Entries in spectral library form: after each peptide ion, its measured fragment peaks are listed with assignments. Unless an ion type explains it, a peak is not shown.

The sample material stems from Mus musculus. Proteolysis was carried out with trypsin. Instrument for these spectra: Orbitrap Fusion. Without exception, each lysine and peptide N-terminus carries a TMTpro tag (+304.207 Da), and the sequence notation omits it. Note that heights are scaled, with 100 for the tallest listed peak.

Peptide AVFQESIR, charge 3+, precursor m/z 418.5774
x=112.0874 y=1 <imm R-NH3>
x=120.0809 y=100 <imm F>
x=158.0926 y=6 <y(1)-NH3>
x=173.1287 y=11 <int SI-CO>
x=175.1192 y=26 <y(1)>
x=201.1238 y=3 <int SI>
x=217.0824 y=3 <int ES>
x=240.0984 y=2 <int QE-H2O>
x=258.1090 y=3 <int QE>
x=271.1771 y=4 <y(2)-NH3>
x=276.1350 y=3 <int FQ>
x=288.2037 y=6 <y(2)>
x=305.2152 y=44 <cleaved tag>
x=307.6667 y=5 <y(5)-H2O²⁺>
x=348.2575 y=20 <a(1)>
x=358.2095 y=2 <y(3)-NH3>
x=375.2360 y=12 <y(3)>
x=376.2526 y=93 <b(1)>
x=447.3265 y=12 <a(2)>
x=475.3213 y=44 <b(2)>
x=486.2682 y=5 <y(4)-H2O>
x=504.2790 y=15 <y(4)>
x=594.3958 y=3 <a(3)>
x=615.3113 y=16 <y(5)-NH3>
x=622.3900 y=4 <b(3)>
x=632.3372 y=9 <y(5)>
x=779.4058 y=3 <y(6)>
Certainty: near certain, 99%